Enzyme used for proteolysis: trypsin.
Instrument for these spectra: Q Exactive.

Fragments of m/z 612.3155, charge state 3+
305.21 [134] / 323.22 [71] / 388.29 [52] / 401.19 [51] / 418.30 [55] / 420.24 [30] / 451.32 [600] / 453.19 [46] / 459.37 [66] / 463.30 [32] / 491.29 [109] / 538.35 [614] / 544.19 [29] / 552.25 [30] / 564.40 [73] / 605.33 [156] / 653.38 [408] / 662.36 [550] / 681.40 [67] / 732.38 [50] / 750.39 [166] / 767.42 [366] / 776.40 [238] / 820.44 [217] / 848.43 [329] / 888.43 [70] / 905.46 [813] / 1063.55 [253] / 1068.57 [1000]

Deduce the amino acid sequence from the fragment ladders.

For the precursor at m/z 612.3155 in charge state 3+, the neutral mass is 1833.925 Da.

y ladder (C-terminus first), start = water + proton (19.018):
y1 451.32: +432.30 = K(+304.21)
y2 538.35: +87.03 = S
y3 653.38: +115.03 = D
y4 767.42: +114.04 = N
MH+ exceeds the last y ion by 1067.51, corresponding to an unread stretch

b ladder from the N-terminus, baseline proton = 1.007:
b1 491.29: +490.28 = W with the terminal +304.21
b2 605.33: +114.04 = N
b3 662.36: +57.03 = G
b4 848.43: +186.07 = W
b5 905.46: +57.03 = G

Joining the ladders at b 905.46 and y 767.42: 163.06 = Y

The assignment is [+304.2071]-WNGWGYNDSK[+304.2071], and calculation gives its mass as 1833.930 Da.

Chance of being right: 0.99
Annotation: 305.21 is cleaved tag | 451.32 is y1 | 463.30 is a1 | 491.29 is b1 | 538.35 is y2 | 605.33 is b2 | 653.38 is y3 | 662.36 is b3 | 750.39 is y4-NH3 | 767.42 is y4 | 820.44 is a4 | 848.43 is b4 | 888.43 is b5-NH3 | 905.46 is b5